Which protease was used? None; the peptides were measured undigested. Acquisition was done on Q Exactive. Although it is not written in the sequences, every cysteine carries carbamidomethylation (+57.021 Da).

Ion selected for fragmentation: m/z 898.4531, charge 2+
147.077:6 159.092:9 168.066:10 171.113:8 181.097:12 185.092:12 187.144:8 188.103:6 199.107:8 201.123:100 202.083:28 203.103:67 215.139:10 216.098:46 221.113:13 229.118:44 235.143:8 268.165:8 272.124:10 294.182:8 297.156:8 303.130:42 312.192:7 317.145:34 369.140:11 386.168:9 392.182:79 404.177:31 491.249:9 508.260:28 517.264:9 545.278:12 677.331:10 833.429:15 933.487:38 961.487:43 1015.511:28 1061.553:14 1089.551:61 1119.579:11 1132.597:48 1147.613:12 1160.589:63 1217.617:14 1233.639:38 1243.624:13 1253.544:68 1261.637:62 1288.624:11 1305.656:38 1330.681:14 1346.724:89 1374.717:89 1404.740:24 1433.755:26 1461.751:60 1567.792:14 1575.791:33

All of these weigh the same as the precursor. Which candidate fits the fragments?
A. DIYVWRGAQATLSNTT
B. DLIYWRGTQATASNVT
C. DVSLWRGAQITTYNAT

Best fit: A

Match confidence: 99%
Peak assignments: 221.113 [y2]; 1119.579 [y11]; 1305.656 [y12]; 1404.740 [y13]; 1567.792 [y14]; 229.118 [b2]; 392.182 [b3]; 491.249 [b4]; 677.331 [b5]; 833.429 [b6]; 961.487 [b8]; 1089.551 [b9]; 545.278 [b9++]; 1160.589 [b10]; 1261.637 [b11]; 1374.717 [b12]; 1461.751 [b13]; 1575.791 [b14]; 203.103 [y2-H2O]; 317.145 [y3-H2O]; 404.177 [y4-H2O]; 517.264 [y5-H2O]; 1288.624 [y12-NH3]; 1243.624 [b11-H2O]; 201.123 [a2]; 1061.553 [a9]; 1132.597 [a10]; 1233.639 [a11]; 1346.724 [a12]; 1433.755 [a13]; 187.144 [int(TL-CO)]; 188.103 [int(NT-CO)]; 202.083 [int(SN)]; 215.139 [int(TL)]; 216.098 [int(NT)]; 303.130 [int(SNT)]; 159.092 [imm(W)]